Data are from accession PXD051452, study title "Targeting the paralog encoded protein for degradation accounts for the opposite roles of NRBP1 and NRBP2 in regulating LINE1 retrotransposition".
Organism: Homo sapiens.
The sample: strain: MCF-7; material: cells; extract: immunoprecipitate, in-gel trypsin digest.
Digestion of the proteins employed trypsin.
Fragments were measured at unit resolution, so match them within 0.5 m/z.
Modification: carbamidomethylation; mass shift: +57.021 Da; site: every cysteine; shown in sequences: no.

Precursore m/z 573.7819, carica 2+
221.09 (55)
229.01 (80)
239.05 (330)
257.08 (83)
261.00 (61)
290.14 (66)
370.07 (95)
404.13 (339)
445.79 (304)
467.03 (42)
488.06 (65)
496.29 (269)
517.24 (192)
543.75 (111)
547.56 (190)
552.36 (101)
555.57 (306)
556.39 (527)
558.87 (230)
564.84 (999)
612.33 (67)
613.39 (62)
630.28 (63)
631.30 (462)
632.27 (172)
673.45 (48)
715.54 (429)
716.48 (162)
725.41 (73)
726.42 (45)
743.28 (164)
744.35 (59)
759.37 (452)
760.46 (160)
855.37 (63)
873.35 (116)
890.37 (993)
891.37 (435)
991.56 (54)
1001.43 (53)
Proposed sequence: (ac)-LTMQNLNDR (confidence 0.65); else (ac)-ITMQNLNDR (confidence 0.25)
Mass alone cannot separate the I and L versions.
Measured neutral mass: 1145.549 Da
Fragment matches, assuming the first:
mz,ion
229.01,a2
239.05,b2-H2O
257.08,b2
290.14,y2
370.07,b3-H2O
404.13,y3
445.79,y7 2+
496.29,y8 2+
517.24,y4
564.84,precursor-H2O 2+
612.33,b5-H2O
630.28,b5
631.30,y5
632.27,y5 isotope
725.41,b6-H2O
743.28,b6
744.35,b6 isotope
759.37,y6
760.46,y6 isotope
873.35,y7-NH3
890.37,y7
891.37,y7 isotope
991.56,y8